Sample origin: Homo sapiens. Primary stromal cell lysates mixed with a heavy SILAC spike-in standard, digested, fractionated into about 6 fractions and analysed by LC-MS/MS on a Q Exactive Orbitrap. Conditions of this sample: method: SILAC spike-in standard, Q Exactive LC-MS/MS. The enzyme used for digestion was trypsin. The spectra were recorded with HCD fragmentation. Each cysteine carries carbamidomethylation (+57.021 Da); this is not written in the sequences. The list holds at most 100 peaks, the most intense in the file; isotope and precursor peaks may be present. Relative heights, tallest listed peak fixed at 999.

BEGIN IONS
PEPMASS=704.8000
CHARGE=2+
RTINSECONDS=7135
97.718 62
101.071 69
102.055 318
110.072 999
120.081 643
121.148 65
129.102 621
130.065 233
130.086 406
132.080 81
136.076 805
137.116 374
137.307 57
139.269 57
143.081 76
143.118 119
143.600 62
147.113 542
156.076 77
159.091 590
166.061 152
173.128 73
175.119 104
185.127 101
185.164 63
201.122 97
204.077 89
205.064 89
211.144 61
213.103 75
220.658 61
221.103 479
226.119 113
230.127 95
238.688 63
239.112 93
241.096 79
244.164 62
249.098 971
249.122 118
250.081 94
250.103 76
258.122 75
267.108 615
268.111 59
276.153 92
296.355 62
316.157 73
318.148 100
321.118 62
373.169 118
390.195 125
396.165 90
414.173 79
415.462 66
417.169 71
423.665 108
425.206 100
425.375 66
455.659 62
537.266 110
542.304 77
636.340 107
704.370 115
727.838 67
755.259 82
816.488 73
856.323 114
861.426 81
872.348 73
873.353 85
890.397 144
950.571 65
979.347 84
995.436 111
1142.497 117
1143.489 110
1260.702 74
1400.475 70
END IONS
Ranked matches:
  EHFQ[+0.9840]DDVFNEK - highly likely
Modifications: deamidation on Q4 | Elemental formula: C62H85N15O23 | Monoisotopic mass: 1407.5943 Da | Error: -6.3 ppm | Share of listed intensity explained: 49% | Bonds covered: 7 of 10 | Source protein: Nicotinamide phosphoribosyltransferase (NAMPT, P43490) | Measured neutral mass: 1407.585 Da
Peak labels: a1 102.06 | H immonium 110.07 | F immonium 120.08 | y1-H2O 129.10 | y1-NH3 130.09 | y1 147.11 | a2 239.11 | b2-H2O 249.10 | b2-H2O 13C 250.10 | b2 267.11 | b2 13C 268.11 | y2 276.15 | b5-NH3++ 321.12 | y3-NH3 373.17 | y3 390.20 | b3-H2O 396.17 | b3 414.17 | y4 537.27 | y5 636.34 | b6-H2O 755.26 | b7 872.35 | y8 995.44 | y9 1142.50